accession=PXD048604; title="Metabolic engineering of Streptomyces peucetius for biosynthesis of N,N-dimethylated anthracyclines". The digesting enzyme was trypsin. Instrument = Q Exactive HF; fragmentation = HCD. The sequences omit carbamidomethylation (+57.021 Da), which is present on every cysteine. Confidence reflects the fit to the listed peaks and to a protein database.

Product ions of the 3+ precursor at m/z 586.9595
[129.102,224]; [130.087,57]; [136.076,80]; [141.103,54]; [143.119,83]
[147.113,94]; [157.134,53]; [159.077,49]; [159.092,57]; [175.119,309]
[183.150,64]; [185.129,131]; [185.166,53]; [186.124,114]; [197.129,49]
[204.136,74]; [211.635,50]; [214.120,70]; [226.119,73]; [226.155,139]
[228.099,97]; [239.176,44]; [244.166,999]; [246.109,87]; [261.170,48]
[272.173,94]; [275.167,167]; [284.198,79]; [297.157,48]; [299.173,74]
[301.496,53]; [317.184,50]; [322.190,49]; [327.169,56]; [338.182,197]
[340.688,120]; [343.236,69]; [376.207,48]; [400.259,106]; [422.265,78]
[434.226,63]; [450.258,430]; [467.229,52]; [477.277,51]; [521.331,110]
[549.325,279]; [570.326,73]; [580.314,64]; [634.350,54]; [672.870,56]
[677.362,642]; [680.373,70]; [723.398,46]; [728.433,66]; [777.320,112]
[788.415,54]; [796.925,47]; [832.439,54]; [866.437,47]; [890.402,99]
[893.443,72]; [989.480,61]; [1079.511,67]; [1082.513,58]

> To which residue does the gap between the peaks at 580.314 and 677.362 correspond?
Subtraction gives 97.048, which matches the residue mass of proline (P) (97.053).

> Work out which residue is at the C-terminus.
The residue is arginine (R).

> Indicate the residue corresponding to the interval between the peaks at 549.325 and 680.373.
The spacing comes out at 131.048. That corresponds to methionine (M), residue mass 131.040.

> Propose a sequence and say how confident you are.
VRGHVMADTDPLEYR
Confidence: confident

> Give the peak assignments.
677.362 is y5 | 450.258 is b4 | 175.119 is y1 | 549.325 is b5 | 338.182 is y2 | 275.167 is b5^2+ | 340.688 is b6^2+ | 521.331 is a5 | 136.076 is imm. Y | 422.265 is a4 | 893.443 is y7 | 680.373 is b6 | 1079.511 is y9 | 580.314 is y4 | 1082.513 is b10 | 467.229 is y3 | 376.207 is b7^2+ | 866.437 is b8

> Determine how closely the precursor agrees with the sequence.
The theoretical m/z is 586.9579, which gives an error of +2.7 ppm.